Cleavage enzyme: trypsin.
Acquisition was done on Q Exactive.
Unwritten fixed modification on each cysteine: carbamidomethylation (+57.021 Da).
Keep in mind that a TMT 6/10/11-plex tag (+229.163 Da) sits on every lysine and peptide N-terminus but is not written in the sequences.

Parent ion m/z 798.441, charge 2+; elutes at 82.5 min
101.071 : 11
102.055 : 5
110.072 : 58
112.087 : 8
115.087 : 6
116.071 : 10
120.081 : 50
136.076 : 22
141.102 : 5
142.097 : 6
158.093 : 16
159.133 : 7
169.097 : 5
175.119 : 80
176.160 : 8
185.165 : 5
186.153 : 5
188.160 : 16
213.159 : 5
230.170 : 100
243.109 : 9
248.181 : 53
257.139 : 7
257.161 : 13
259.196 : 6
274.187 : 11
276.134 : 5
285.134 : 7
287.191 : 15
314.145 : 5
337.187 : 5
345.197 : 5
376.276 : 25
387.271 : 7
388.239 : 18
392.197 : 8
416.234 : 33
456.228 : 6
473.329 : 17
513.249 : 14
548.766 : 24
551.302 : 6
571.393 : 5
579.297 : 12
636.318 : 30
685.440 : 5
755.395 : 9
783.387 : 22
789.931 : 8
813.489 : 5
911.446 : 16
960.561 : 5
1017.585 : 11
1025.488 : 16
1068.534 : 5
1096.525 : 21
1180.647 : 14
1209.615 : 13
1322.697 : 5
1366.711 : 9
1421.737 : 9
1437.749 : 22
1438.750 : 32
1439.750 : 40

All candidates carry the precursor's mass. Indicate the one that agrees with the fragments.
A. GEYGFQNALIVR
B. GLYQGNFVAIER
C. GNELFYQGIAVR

The answer is A. Matched b and y ions by option: 19 for A, 3 for B and 5 for C.

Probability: 0.99
Peak annotations: Imm-Q at 101.071 | Imm-E at 102.055 | Imm-R-NH3 at 112.087 | Imm-F at 120.081 | Imm-Y at 136.076 | y1-NH3 at 158.093 | y1 at 175.119 | internal IV-CO at 185.165 | internal IV at 213.159 | tag ion at 230.170 | internal QN at 243.109 | y2-NH3 at 257.161 | a1 at 259.196 | y2 at 274.187 | internal FQ at 276.134 | b1 at 287.191 | internal QNA at 314.145 | y3 at 387.271 | a2 at 388.239 | b2 at 416.234 | a3 at 551.302 | y5 at 571.393 | b3 at 579.297 | b4 at 636.318 | y6 at 685.440 | a5 at 755.395 | b5 at 783.387 | precursor-NH3++ at 789.931 | y7 at 813.489 | b6 at 911.446 | y8 at 960.561 | y9 at 1017.585 | b7 at 1025.488 | a8 at 1068.534 | b8 at 1096.525 | y10 at 1180.647 | b9 at 1209.615 | b10 at 1322.697